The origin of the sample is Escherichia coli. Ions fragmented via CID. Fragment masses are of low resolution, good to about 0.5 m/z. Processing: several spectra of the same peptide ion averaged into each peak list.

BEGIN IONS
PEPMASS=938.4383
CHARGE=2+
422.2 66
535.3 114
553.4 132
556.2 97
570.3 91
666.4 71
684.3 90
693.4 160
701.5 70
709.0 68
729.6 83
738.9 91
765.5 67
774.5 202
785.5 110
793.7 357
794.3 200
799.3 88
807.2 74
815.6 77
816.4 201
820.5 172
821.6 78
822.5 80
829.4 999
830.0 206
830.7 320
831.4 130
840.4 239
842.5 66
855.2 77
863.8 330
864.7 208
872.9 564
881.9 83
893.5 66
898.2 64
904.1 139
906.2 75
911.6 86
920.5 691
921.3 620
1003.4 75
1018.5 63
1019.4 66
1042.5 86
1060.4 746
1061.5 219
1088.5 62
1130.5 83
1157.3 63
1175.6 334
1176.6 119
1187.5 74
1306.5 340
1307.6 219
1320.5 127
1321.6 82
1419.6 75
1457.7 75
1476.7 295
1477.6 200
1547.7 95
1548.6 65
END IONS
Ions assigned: {"553.4": "b6-NH3", "556.2": "y5", "570.3": "b6", "684.3": "b7-NH3", "693.4": "y6", "701.5": "b7", "738.9": "y13²⁺", "765.5": "y14-H2O²⁺", "774.5": "y14²⁺", "799.3": "b8-NH3", "816.4": "b8", "829.4": "b15²⁺", "830.7": "y15²⁺", "840.4": "y7", "872.9": "b16²⁺", "1003.4": "y8", "1018.5": "b10-H2O", "1019.4": "b10-NH3", "1042.5": "y9-H2O", "1060.4": "y9", "1061.5": "y9+i", "1175.6": "y10", "1176.6": "y10+i", "1306.5": "y11", "1307.6": "y11+i", "1320.5": "b12", "1321.6": "b12+i", "1419.6": "y12", "1457.7": "b13", "1476.7": "y13", "1477.6": "y13+i", "1547.7": "y14", "1548.6": "y14+i"}
First choice: TNLAGLMDGYFHHEASI
Estimated confidence: very high, 99%
Mods: none; Theoretical neutral mass: 1874.8621 Da; Matched intensity: 59%; Cleavages seen: 14 of 16; Taxon: Escherichia coli; Order taken from the database: T1-N2, E14-A15